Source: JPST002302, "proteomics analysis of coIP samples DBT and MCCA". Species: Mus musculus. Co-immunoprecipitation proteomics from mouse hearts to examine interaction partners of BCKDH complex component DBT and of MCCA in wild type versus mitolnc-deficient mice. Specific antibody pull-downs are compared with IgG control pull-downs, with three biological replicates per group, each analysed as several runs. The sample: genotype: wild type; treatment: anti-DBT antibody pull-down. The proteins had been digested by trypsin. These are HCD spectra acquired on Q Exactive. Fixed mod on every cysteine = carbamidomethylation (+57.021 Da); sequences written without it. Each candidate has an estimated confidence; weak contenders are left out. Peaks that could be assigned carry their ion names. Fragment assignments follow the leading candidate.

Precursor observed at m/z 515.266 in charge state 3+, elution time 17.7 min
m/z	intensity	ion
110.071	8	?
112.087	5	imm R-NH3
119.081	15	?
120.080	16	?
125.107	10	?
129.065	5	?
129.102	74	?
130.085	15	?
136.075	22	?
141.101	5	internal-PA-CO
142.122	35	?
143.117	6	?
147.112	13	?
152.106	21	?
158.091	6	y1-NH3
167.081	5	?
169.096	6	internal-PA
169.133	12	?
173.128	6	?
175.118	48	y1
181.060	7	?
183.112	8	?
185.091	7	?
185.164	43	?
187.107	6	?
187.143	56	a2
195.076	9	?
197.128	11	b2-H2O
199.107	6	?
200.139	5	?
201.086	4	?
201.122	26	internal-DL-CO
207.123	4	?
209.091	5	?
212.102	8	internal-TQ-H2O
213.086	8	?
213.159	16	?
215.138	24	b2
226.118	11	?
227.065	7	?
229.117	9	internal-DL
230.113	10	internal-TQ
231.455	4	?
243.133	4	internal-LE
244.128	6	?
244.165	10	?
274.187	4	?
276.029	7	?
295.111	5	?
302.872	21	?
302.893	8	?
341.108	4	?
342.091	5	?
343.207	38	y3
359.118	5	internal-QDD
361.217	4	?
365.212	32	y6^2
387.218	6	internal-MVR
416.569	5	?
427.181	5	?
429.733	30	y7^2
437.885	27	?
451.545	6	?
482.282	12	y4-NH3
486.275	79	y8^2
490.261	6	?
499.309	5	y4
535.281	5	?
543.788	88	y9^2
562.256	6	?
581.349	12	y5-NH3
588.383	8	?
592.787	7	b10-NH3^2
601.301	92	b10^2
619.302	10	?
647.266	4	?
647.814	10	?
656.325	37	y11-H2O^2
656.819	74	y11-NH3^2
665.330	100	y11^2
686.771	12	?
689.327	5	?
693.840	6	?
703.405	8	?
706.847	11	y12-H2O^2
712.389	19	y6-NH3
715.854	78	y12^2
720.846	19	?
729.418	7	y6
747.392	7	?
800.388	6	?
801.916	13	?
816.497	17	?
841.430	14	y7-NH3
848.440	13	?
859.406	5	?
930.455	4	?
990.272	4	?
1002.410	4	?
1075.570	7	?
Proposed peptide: LTQDDLEMVRPAR
Match confidence: 99%
Also possible: n/a
Elemental formula: C64H110N20O22S | Calculated mass: 1542.7824 Da | Intensity explained: 57% | Bond coverage: 9 of 12 | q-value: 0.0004 | Organism: Mus musculus | Observed mass: 1542.776 Da | Order not shown by the fragments: Q3-D4, M8-V9, P11-A12